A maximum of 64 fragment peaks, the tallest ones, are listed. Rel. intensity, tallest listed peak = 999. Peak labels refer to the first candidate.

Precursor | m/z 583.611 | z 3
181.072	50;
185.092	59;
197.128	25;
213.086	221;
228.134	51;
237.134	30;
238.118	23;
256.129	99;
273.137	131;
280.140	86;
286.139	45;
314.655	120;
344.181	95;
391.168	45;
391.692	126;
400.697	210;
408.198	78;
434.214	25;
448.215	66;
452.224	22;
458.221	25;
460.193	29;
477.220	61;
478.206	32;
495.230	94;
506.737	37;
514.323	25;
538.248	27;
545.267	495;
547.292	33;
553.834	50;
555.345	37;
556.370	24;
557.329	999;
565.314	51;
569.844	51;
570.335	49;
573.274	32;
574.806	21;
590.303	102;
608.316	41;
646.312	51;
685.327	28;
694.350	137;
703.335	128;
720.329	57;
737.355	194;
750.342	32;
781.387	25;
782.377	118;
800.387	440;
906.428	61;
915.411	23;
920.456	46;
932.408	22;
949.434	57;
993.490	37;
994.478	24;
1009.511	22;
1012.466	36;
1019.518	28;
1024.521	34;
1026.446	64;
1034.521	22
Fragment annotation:
| m/z | ion |
|---|---|
| 181.072 | b1 |
| 185.092 | internal PD-CO |
| 213.086 | internal PD |
| 228.134 | internal VQ |
| 238.118 | internal PGT-H2O |
| 256.129 | internal PGT |
| 273.137 | y5²⁺ |
| 280.140 | b2 |
| 314.655 | y6-H2O²⁺ |
| 391.168 | b3-NH3 |
| 391.692 | y8-H2O²⁺ |
| 400.697 | y8²⁺ |
| 408.198 | b3 |
| 448.215 | y4 |
| 458.221 | internal QSLE |
| 477.220 | b4-H2O |
| 478.206 | b4-NH3 |
| 495.230 | b4 |
| 506.737 | y10²⁺ |
| 545.267 | y5 |
| 590.303 | b5-H2O |
| 608.316 | b5 |
| 646.312 | y6 |
| 685.327 | y7-H2O |
| 703.335 | y7 |
| 720.329 | b6-NH3 |
| 737.355 | b6 |
| 782.377 | y8-H2O |
| 800.387 | y8 |
| 915.411 | y9 |
| 932.408 | b8-NH3 |
| 949.434 | b8 |
| 1012.466 | y10 |
Proposed sequence: (+43.01)-HVQSLEPDPGTPGSER
Estimated probability: 99%
Mods: carbamylation on the N-terminus; Backbone bonds with an ion: 12 of 15; Protein: ADP-ribosylhydrolase ARH3 (ADPRS, Q9NX46); Organism: Homo sapiens; Measured neutral mass: 1747.811 Da; Residues whose order the peaks leave open: G13-R16

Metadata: The biological material was derived from Homo sapiens. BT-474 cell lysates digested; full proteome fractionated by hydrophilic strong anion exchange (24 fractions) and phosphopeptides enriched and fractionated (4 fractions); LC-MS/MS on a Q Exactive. Recorded for this sample: strain: BT-474; material: cultured breast cancer cells; extract: full proteome, hydrophilic strong anion exchange fractionation; fraction: 11. enzyme=trypsin. These are HCD spectra.